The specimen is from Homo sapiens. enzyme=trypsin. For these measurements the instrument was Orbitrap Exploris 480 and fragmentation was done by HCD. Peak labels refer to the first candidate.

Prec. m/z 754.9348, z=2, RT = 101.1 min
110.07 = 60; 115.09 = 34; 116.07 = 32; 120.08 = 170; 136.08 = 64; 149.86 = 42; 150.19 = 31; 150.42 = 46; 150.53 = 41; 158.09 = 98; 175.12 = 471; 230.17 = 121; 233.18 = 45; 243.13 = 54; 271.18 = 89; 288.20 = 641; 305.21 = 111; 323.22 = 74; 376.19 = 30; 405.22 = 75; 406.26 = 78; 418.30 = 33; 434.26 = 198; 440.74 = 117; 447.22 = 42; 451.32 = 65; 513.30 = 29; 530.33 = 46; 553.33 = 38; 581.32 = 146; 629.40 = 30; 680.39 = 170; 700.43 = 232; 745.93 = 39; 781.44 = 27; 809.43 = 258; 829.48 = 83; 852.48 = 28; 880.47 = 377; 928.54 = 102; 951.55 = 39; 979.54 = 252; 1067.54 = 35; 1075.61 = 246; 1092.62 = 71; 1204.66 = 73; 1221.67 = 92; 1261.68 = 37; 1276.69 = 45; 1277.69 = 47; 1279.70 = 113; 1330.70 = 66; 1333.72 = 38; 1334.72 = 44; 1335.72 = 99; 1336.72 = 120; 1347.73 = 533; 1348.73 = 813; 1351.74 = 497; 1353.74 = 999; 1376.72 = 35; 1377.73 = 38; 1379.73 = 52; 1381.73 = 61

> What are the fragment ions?
175.12,y1
288.20,y2
530.33,y4
629.40,y5
700.43,y6
829.48,y7
928.54,y8
1075.61,y9
434.26,b1
581.32,b2
680.39,b3
809.43,b4
880.47,b5
979.54,b6
1092.62,b7
1221.67,b8
158.09,y1-NH3
271.18,y2-NH3
513.30,y4-NH3
406.26,a1
553.33,a2
781.44,a4
852.48,a5
951.55,a6
745.93,p-H2O^2
243.13,int. LE
376.19,int. FVE
447.22,int. FVEA
120.08,imm F
305.21,tag ion

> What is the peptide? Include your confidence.
(tmtpro)-EFVEAVLELR (99%)

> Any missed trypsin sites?
Count: 0.

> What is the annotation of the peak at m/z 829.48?
m/z 829.48 is identified as y7, representing the last 7 residues (EAVLELR), charge 1+.

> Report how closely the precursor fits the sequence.
Theoretical m/z = 754.9358, thus error = -1.3 ppm.